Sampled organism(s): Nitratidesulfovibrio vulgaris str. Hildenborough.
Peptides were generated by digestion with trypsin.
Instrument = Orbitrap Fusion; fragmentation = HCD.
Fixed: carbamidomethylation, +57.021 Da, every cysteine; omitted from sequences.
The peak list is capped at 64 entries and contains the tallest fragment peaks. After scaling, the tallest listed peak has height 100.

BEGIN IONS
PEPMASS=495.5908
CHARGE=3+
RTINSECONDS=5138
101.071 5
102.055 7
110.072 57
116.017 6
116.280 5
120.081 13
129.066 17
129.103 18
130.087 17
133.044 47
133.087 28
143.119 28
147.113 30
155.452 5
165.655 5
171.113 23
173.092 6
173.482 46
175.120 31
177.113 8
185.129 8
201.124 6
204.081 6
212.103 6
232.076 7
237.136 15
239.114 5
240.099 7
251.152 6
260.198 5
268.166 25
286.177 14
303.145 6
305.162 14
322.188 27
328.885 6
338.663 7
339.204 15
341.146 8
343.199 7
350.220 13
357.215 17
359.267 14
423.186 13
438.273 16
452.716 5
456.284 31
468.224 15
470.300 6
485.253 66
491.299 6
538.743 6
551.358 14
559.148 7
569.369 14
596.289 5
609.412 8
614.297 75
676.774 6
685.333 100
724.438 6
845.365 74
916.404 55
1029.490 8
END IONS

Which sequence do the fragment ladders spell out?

Neutral mass 1483.751 Da (precursor m/z 495.5908, 3+).

From a start of water plus a proton (19.018), the y ions read from the C-terminal end:
y1 175.120: +156.102 = R
y2 322.188: +147.068 = F
y3 485.253: +163.065 = Y
y4 614.297: +129.044 = E
y5 685.333: +71.036 = A
y6 845.365: +160.032 = C(+57.02)
y7 916.404: +71.039 = A
y8 1029.490: +113.086 = L/I
Step from the final y ion to the whole peptide (MH+): 455.27 = a gap that this step does not resolve

b series read N-terminus first; origin at a proton (1.007):
b2 171.113: +170.106 = maybe A + V, or G + L/I; order not shown
b ion 456.284: +285.171 = a gap that this step does not resolve
b ion 569.369: +113.085 = L/I

Together the steps give [gap 170.106][gap 285.171]LACAEYFR, with each open stretch written as its mass. L is written for L/I.

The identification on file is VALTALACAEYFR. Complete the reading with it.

The gap of 170.106 is VA, calculated 170.106.
The gap of 285.171 is LTA, calculated 285.169.
The peptide's calculated mass is 1483.749 Da.

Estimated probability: 0.99
Ions assigned: 102.055 -> imm. E; 120.081 -> imm. F; 133.044 -> imm. C(cam); 143.119 -> a2; 171.113 -> b2; 173.092 -> int. TA; 175.120 -> y1; 185.129 -> int. AL; 204.081 -> int. AC-CO; 232.076 -> int. AC; 268.166 -> int. ALT-H2O; 286.177 -> int. ALT; 305.162 -> y2-NH3; 322.188 -> y2; 357.215 -> int. ALTA; 423.186 -> y6++; 438.273 -> b5-H2O; 456.284 -> b5; 468.224 -> y3-NH3; 485.253 -> y3; 551.358 -> b6-H2O; 569.369 -> b6; 596.289 -> y4-H2O; 614.297 -> y4; 685.333 -> y5; 845.365 -> y6; 916.404 -> y7; 1029.490 -> y8